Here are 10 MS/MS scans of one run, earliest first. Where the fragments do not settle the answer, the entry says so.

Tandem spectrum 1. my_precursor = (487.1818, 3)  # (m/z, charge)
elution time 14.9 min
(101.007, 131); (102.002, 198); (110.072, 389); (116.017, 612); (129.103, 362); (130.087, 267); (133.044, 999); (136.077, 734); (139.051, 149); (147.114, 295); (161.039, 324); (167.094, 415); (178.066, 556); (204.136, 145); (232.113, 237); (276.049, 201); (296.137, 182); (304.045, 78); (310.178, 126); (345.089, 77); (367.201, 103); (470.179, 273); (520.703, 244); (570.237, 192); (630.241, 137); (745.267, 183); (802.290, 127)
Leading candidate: C[+57.0215]C[+57.0215]VTH[+57.0215]DC[+57.0215]C[+57.0215]YK
Reliability: fair
Other possibilities: C[+57.0215]C[+57.0215]VTHD[+57.0215]C[+57.0215]C[+57.0215]YK (speculative)
Same sequence; the site is what is uncertain.
Observed mass: 1458.524 Da
Peaks accounted for, taking the likeliest candidate: 110.072 -> H immonium; 129.103 -> y1-H2O; 130.087 -> y1-NH3; 133.044 -> a1; 136.077 -> Y immonium; 147.114 -> y1; 296.137 -> TH[+57.0215] internal; 310.178 -> y2; 470.179 -> y6^2+; 520.703 -> y7^2+; 570.237 -> y8^2+; 630.241 -> y4; 745.267 -> y5

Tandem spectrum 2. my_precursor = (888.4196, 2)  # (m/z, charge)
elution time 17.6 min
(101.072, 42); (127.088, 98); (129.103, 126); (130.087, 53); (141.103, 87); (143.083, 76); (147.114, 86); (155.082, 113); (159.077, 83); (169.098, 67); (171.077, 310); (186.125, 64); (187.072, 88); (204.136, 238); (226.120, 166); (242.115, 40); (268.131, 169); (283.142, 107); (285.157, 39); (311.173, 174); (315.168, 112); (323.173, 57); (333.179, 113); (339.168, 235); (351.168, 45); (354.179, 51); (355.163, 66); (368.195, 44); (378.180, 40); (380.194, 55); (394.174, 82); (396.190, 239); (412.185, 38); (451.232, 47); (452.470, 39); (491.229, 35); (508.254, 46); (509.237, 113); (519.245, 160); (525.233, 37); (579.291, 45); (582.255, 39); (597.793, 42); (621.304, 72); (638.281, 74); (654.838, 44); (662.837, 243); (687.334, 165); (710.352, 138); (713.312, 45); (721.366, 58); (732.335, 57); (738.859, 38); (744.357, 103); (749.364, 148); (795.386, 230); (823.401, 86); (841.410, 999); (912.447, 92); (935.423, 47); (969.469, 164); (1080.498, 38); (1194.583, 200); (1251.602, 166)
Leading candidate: GEP[+15.9949]GPAGPQGAPGPAGEEGK
Reliability: fair
Observed mass: 1774.825 Da
Peaks accounted for: 101.072 -> Q immonium; 127.088 -> GP-CO internal; 129.103 -> y1-H2O; 130.087 -> y1-NH3; 141.103 -> PA-CO internal; 143.083 -> P[+15.9949]G-CO internal; 147.114 -> y1; 155.082 -> GP internal; 159.077 -> a2; 169.098 -> PA internal; 171.077 -> P[+15.9949]G internal; 186.125 -> y2-H2O; 187.072 -> b2; 204.136 -> y2; 226.120 -> PQ internal; 268.131 -> P[+15.9949]GP internal; 283.142 -> GPQ internal; 315.168 -> y3-H2O; 323.173 -> PAGP internal; 333.179 -> y3; 339.168 -> P[+15.9949]GPA internal; 354.179 -> AGPQ internal; 355.163 -> PAGE internal; 380.194 -> PGPAG internal; 396.190 -> P[+15.9949]GPAG internal; 451.232 -> PAGPQ internal; 508.254 -> PAGPQG internal; 509.237 -> PGPAGE internal; 519.245 -> y5; 525.233 -> b6; 582.255 -> b7; 597.793 -> y13^2+; 687.334 -> y7; 710.352 -> y16^2+; 738.859 -> y17^2+; 744.357 -> y8; 795.386 -> y18^2+; 823.401 -> y9-H2O; 841.410 -> y9; 912.447 -> y10; 935.423 -> b11; 969.469 -> y11; 1080.498 -> y12-NH3; 1194.583 -> y13; 1251.602 -> y14

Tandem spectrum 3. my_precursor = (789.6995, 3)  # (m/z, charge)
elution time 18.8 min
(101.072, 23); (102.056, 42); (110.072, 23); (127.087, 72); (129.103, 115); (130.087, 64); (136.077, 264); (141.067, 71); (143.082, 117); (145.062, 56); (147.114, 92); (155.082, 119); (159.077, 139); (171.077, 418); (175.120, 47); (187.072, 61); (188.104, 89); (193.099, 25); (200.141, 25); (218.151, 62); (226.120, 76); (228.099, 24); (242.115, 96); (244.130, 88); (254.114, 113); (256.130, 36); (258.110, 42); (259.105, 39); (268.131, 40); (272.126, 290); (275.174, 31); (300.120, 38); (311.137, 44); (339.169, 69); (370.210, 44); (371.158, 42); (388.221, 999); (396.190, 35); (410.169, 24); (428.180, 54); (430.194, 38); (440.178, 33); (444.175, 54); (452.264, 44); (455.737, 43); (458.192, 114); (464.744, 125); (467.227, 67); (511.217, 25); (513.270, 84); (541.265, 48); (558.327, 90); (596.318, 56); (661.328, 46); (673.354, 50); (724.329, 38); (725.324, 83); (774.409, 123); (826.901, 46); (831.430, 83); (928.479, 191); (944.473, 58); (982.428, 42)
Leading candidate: GEP[+15.9949]GTP[+15.9949]GSP[+15.9949]GPAGASGNPGTDGIP[+15.9949]GAK
Reliability: fair
Observed mass: 2366.077 Da
Peaks accounted for: 102.056 -> E immonium; 127.087 -> GP-CO internal; 129.103 -> y1-H2O; 130.087 -> y1-NH3; 143.082 -> P[+15.9949]G-CO internal; 145.062 -> GS internal; 147.114 -> y1; 155.082 -> GP internal; 159.077 -> a2; 171.077 -> P[+15.9949]G internal; 187.072 -> b2; 200.141 -> y2-H2O; 218.151 -> y2; 226.120 -> GPA internal; 242.115 -> P[+15.9949]GA internal; 256.130 -> PGT internal; 258.110 -> P[+15.9949]GS internal; 259.105 -> SGN internal; 268.131 -> P[+15.9949]GP internal; 272.126 -> a3; 275.174 -> y3; 300.120 -> b3; 339.169 -> P[+15.9949]GPA internal; 370.210 -> y4-H2O; 371.158 -> P[+15.9949]GSP[+15.9949] internal; 388.221 -> y4; 396.190 -> P[+15.9949]GPAG internal; 428.180 -> P[+15.9949]GSP[+15.9949]G internal; 430.194 -> a5; 440.178 -> b5-H2O; 455.737 -> y10-H2O^2+; 458.192 -> b5; 464.744 -> y10^2+; 467.227 -> P[+15.9949]GPAGA internal; 541.265 -> y12-H2O^2+; 558.327 -> y6; 673.354 -> y7; 774.409 -> y8; 826.901 -> y19^2+; 831.430 -> y9; 928.479 -> y10; 982.428 -> b11

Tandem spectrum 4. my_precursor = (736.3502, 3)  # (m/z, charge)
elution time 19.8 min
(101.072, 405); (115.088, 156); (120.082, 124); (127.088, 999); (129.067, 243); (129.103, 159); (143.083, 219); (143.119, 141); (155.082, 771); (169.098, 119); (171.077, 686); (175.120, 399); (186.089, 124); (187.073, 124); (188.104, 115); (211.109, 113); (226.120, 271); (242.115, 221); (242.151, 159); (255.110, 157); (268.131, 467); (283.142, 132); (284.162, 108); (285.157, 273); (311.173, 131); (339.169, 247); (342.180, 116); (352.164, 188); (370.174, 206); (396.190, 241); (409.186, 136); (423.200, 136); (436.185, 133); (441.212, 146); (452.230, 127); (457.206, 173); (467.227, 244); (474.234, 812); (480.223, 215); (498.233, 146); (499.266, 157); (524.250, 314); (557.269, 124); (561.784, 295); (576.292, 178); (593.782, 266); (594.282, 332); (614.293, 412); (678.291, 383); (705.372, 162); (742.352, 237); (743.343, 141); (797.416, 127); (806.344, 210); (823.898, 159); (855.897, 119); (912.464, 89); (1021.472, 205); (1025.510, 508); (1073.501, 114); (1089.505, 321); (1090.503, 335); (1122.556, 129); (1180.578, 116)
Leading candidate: GASGPAGPP[+15.9949]GAQGPP[+15.9949]GLQGM[+15.9949]P[+15.9949]GER
Reliability: speculative
Observed mass: 2206.029 Da
Peaks accounted for: 101.072 -> a2; 129.067 -> b2; 175.120 -> y1; 188.104 -> a3; 226.120 -> GPA internal; 242.115 -> SGP internal; 255.110 -> b4-H2O; 268.131 -> GPP[+15.9949] internal; 283.142 -> QGP internal; 284.162 -> P[+15.9949]GL internal; 339.169 -> AGPP[+15.9949] internal; 342.180 -> a5; 352.164 -> b5-H2O; 370.174 -> b5; 396.190 -> QGPP[+15.9949] internal; 423.200 -> b6-H2O; 441.212 -> b6; 457.206 -> y4-NH3; 467.227 -> PP[+15.9949]GAQ internal; 474.234 -> y4; 480.223 -> b7-H2O; 498.233 -> b7; 524.250 -> PP[+15.9949]GAQG internal; 557.269 -> y5-CH4SO; 561.784 -> y11-CH4SO^2+; 593.782 -> y11^2+; 594.282 -> y11^2+ 13C; 614.293 -> y6-CH4SO; 678.291 -> y6; 742.352 -> y7-CH4SO; 806.344 -> y7; 912.464 -> y9-CH4SO; 1021.472 -> b13; 1025.510 -> y10-CH4SO; 1089.505 -> y10; 1090.503 -> y10 13C; 1122.556 -> y11-CH4SO

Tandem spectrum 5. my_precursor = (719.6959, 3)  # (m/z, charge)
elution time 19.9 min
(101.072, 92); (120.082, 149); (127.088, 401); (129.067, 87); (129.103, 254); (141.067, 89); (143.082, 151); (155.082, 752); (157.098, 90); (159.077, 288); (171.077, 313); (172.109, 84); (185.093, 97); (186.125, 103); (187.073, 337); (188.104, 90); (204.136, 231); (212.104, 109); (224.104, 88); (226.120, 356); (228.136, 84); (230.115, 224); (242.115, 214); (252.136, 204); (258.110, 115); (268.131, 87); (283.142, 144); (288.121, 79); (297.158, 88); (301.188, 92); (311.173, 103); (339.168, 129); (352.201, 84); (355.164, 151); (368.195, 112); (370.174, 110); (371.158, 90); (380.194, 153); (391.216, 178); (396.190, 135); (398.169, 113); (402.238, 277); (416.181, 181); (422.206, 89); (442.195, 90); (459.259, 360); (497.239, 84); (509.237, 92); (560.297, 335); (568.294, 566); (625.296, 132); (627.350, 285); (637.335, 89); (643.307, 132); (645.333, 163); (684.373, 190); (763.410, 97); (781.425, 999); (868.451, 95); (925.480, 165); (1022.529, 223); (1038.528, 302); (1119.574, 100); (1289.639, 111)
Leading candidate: GETGAVGAPGAP[+15.9949]GPPGSPGPAGPTGK
Reliability: tentative
Other possibilities: GETGAVGAPGAPGPP[+15.9949]GSPGPAGPTGK (speculative); GETGAVGAP[+15.9949]GAPGPPGSPGPAGPTGK (speculative)
Same sequence; the site is what is uncertain.
Observed mass: 2156.066 Da
Peaks accounted for, taking the likeliest candidate: 101.072 -> GA-CO internal; 127.088 -> PG-CO internal; 129.067 -> GA internal; 129.103 -> y1-H2O; 143.082 -> P[+15.9949]G-CO internal; 155.082 -> PG internal; 157.098 -> VG internal; 159.077 -> a2; 171.077 -> P[+15.9949]G internal; 185.093 -> AP[+15.9949] internal; 186.125 -> y2-H2O; 187.073 -> b2; 204.136 -> y2; 212.104 -> TGA-H2O internal; 226.120 -> GAP internal; 228.136 -> GAV internal; 230.115 -> TGA internal; 242.115 -> GAP[+15.9949] internal; 252.136 -> GPP internal; 268.131 -> P[+15.9949]GP internal; 283.142 -> GAPG internal; 288.121 -> b3; 297.158 -> APGA internal; 339.168 -> PGAP[+15.9949] internal; 380.194 -> PGPAG internal; 391.216 -> y9^2+; 396.190 -> PGAP[+15.9949]G internal; 398.169 -> b5-H2O; 402.238 -> y4; 416.181 -> b5; 422.206 -> P[+15.9949]GPPG internal; 459.259 -> y5; 497.239 -> b6-H2O; 509.237 -> P[+15.9949]GPPGS internal; 560.297 -> y13^2+; 625.296 -> b8-H2O; 627.350 -> y7; 643.307 -> b8; 645.333 -> y15^2+; 684.373 -> y8; 763.410 -> y9-H2O; 781.425 -> y9; 868.451 -> y10; 925.480 -> y11; 1022.529 -> y12

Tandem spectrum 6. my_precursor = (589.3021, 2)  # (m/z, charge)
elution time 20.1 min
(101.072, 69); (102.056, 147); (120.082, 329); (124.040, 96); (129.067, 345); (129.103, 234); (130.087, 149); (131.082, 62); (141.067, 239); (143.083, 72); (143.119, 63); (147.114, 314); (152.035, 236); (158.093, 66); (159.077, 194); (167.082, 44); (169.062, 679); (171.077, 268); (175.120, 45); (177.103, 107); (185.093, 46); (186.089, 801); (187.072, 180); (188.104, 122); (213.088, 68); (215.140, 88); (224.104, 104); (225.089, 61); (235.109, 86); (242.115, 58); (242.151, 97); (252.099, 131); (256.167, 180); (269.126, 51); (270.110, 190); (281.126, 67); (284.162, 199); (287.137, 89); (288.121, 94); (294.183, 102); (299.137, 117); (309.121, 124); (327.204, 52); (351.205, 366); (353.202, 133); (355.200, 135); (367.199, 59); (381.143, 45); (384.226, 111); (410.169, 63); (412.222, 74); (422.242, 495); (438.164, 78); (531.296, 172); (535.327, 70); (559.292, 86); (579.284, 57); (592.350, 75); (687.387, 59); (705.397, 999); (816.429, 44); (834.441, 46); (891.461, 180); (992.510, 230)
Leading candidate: GQTGEP[+15.9949]GIAGFK
Reliability: good
Elemental formula: C51H80N14O18
Calculated mass: 1176.5775 Da
Mass error: +10.3 ppm
Share of listed intensity explained: 76%
Protein match: Collagen alpha-1(II) chain (COL2A1, P02458)
Location: 453-464
Observed mass: 1176.590 Da
Order not fixed by the main ion series: G1-Q2
Peaks accounted for: 101.072 -> Q immonium; 102.056 -> E immonium; 120.082 -> F immonium; 129.067 -> AG internal; 129.103 -> y1-H2O; 130.087 -> y1-NH3; 131.082 -> TG-CO internal; 141.067 -> TG-H2O internal; 143.083 -> P[+15.9949]G-CO internal; 147.114 -> y1; 158.093 -> a2; 159.077 -> TG internal; 169.062 -> b2-NH3; 171.077 -> P[+15.9949]G internal; 186.089 -> b2; 187.072 -> GE internal; 242.151 -> GIA internal; 269.126 -> b3-H2O; 270.110 -> b3-NH3; 284.162 -> P[+15.9949]GI internal; 287.137 -> b3; 288.121 -> TGE internal; 294.183 -> y2; 351.205 -> y3; 353.202 -> y7^2+; 355.200 -> P[+15.9949]GIA internal; 412.222 -> P[+15.9949]GIAG internal; 422.242 -> y4; 535.327 -> y5; 559.292 -> P[+15.9949]GIAGF internal; 592.350 -> y6; 705.397 -> y7; 816.429 -> y8-H2O; 834.441 -> y8; 891.461 -> y9; 992.510 -> y10

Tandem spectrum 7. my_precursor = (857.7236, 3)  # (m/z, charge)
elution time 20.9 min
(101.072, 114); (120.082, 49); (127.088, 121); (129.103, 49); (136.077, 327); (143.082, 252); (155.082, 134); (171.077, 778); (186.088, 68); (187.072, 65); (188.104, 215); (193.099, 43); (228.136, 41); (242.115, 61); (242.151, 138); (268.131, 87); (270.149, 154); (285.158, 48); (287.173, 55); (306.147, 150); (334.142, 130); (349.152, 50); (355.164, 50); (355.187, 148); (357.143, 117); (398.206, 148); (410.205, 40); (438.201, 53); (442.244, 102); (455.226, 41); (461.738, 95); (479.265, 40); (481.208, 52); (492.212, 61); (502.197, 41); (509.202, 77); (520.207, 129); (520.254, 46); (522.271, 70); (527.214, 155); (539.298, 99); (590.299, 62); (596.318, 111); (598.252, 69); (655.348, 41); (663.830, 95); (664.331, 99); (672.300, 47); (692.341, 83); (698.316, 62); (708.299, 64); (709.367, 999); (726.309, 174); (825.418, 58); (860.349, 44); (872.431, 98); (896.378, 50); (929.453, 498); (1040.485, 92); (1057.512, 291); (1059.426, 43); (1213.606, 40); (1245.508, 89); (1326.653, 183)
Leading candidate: GEP[+15.9949]GYP[+15.9949]GPSGDAGAP[+15.9949]GVQGYP[+15.9949]GPP[+15.9949]GPR
Reliability: speculative
Observed mass: 2570.149 Da
Peaks accounted for: 101.072 -> Q immonium; 127.088 -> GP-CO internal; 136.077 -> Y immonium; 143.082 -> P[+15.9949]G-CO internal; 155.082 -> GP internal; 171.077 -> P[+15.9949]G internal; 186.088 -> QG internal; 187.072 -> b2; 228.136 -> VQ internal; 242.115 -> GPS internal; 268.131 -> P[+15.9949]GP internal; 270.149 -> y5^2+; 285.158 -> GVQ internal; 334.142 -> P[+15.9949]GY internal; 349.152 -> QGY internal; 355.164 -> P[+15.9949]GPS internal; 355.187 -> y7^2+; 357.143 -> b4; 398.206 -> P[+15.9949]GVQ internal; 438.201 -> P[+15.9949]GPP[+15.9949]G internal; 442.244 -> y4; 455.226 -> P[+15.9949]GVQG internal; 492.212 -> a5; 502.197 -> b5-H2O; 520.207 -> b5; 522.271 -> y5-NH3; 527.214 -> P[+15.9949]GPSGD internal; 539.298 -> y5; 596.318 -> y6; 663.830 -> y13^2+; 664.331 -> y13^2+ 13C; 692.341 -> y7-NH3; 709.367 -> y7; 872.431 -> y8; 929.453 -> y9; 1040.485 -> y10-NH3; 1057.512 -> y10; 1213.606 -> y12; 1245.508 -> b14; 1326.653 -> y13

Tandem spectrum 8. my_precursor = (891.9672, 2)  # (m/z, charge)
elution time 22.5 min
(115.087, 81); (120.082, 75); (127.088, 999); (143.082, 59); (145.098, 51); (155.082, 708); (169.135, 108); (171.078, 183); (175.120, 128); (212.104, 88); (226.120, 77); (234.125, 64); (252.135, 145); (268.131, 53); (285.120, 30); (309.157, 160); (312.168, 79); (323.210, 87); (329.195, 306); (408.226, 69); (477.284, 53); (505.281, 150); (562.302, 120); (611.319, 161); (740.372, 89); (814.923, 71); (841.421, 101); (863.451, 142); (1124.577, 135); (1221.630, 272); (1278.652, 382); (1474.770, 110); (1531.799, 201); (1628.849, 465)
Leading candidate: GPPGPVGPP[+15.9949]GLTGPAGEPGR
Reliability: fair
Observed mass: 1781.920 Da
Peaks accounted for: 127.088 -> a2; 143.082 -> P[+15.9949]G-CO internal; 155.082 -> b2; 171.078 -> P[+15.9949]G internal; 175.120 -> y1; 226.120 -> GPA internal; 234.125 -> b3-H2O; 252.135 -> b3; 268.131 -> GPP[+15.9949] internal; 309.157 -> b4; 312.168 -> y3-NH3; 329.195 -> y3; 408.226 -> PGPVG internal; 477.284 -> a6; 505.281 -> b6; 562.302 -> b7; 611.319 -> y13^2+; 740.372 -> y8; 814.923 -> y18^2+; 841.421 -> y9; 863.451 -> y19^2+; 1124.577 -> y12; 1221.630 -> y13; 1278.652 -> y14; 1474.770 -> y16; 1531.799 -> y17; 1628.849 -> y18

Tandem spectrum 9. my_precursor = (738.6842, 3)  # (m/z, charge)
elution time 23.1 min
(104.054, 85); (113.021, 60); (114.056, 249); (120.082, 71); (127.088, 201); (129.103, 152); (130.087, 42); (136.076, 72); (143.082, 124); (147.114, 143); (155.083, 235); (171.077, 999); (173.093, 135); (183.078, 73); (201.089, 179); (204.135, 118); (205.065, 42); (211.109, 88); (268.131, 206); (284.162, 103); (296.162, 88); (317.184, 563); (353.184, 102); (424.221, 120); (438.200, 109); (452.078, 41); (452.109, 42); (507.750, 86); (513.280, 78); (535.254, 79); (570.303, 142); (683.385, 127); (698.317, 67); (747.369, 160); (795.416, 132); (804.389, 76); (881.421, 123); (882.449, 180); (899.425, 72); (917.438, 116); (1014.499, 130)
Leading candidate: EALGAVGMM[+15.9949]GPP[+15.9949]GPP[+15.9949]GPP[+15.9949]GYP[+15.9949]GK
Reliability: speculative
Other possibilities: EALGAVGM[+15.9949]MGPP[+15.9949]GPP[+15.9949]GPP[+15.9949]GYP[+15.9949]GK (speculative); EALGAVGMMGP[+15.9949]P[+15.9949]GPP[+15.9949]GPP[+15.9949]GYP[+15.9949]GK (speculative)
Same sequence; the site is what is uncertain.
Observed mass: 2213.031 Da
Peaks accounted for, taking the likeliest candidate: 104.054 -> M immonium; 129.103 -> y1-H2O; 130.087 -> y1-NH3; 136.076 -> Y immonium; 147.114 -> y1; 173.093 -> a2; 183.078 -> b2-H2O; 201.089 -> b2; 204.135 -> y2; 268.131 -> GPP[+15.9949] internal; 296.162 -> b3-H2O; 317.184 -> y3; 353.184 -> b4-H2O; 424.221 -> b5-H2O; 438.200 -> P[+15.9949]GPP[+15.9949]G internal; 507.750 -> y10^2+; 535.254 -> PP[+15.9949]GPP[+15.9949]G internal; 747.369 -> y7; 804.389 -> y8; 917.438 -> y9; 1014.499 -> y10

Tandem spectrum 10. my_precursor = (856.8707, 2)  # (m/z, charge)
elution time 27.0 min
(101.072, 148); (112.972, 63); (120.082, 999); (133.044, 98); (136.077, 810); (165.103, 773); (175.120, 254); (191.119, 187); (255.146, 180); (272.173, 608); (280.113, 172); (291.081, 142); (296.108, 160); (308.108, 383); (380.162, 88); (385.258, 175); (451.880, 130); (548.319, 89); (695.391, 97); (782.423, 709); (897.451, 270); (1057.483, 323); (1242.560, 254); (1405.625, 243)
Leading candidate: FC[+57.0215]YGQC[+57.0215]N[+0.9840]SFYIPR
Reliability: firm
Elemental formula: C77H105N19O22S2
Calculated mass: 1711.7123 Da
Mass error: +8.5 ppm
Share of listed intensity explained: 79%
Observed mass: 1711.727 Da
Order not fixed by the main ion series: F1-C2, G4-Q5
Peaks accounted for: 101.072 -> Q immonium; 120.082 -> F immonium; 133.044 -> C(cam) immonium; 136.077 -> Y immonium; 175.120 -> y1; 255.146 -> y2-NH3; 272.173 -> y2; 280.113 -> a2; 308.108 -> b2; 385.258 -> y3; 548.319 -> y4; 695.391 -> y5; 782.423 -> y6; 897.451 -> y7; 1057.483 -> y8; 1242.560 -> y10; 1405.625 -> y11

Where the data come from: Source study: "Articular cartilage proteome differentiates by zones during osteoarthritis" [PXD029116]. Taxonomy: Homo sapiens. Laser microdissection of cartilage zones, in situ trypsin digestion with RapiGest, label-free data-dependent LC-MS/MS on Q Exactive with Dionex Ultimate 3000 nanoLC. Enzyme: trypsin. Data acquired on Q Exactive.